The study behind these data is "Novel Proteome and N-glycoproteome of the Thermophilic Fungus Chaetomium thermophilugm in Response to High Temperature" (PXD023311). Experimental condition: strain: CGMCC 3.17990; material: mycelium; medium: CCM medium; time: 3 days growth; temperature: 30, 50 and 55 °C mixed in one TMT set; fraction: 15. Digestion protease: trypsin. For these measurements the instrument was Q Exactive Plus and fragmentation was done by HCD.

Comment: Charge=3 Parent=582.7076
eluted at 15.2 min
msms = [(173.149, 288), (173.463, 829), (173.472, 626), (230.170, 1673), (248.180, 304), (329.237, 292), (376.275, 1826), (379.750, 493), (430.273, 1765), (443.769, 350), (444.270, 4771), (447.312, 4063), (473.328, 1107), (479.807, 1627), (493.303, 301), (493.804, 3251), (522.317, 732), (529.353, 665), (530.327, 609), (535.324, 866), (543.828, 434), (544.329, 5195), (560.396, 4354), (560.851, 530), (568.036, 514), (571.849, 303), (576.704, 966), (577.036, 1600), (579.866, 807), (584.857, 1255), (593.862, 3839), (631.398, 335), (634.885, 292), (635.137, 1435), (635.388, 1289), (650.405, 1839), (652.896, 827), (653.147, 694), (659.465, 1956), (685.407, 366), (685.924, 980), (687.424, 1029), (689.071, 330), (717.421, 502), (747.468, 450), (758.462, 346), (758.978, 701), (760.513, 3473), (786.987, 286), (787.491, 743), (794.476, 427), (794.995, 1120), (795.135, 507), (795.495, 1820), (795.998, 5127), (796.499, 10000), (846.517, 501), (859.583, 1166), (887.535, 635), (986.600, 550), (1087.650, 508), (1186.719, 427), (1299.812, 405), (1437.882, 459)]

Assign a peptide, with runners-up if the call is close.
{"[+229.1629]-K[+229.1629]GNEVTVIAK[+229.1629]": "very strong"}

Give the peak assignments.
ion	m/z
y1	376.275
y2	447.312
y3	560.396
y4	659.465
y5	760.513
y6	859.583
b3^2	379.750
b4	887.535
b4^2	444.270
b5	986.600
b5^2	493.804
b6	1087.650
b6^2	544.329
b7	1186.719
b7^2	593.862
b8	1299.812
b8^2	650.405
b9^2	685.924
b6-H2O^2	535.324
b7-H2O^2	584.857
precursor-H2O^3	576.704
precursor-NH3^3	577.036
cleaved tag	230.170

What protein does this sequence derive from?
D-amino-acid oxidase-like protein (CTHT_0037050, G0S7P3, Chaetomium thermophilum), residues 23 to 32.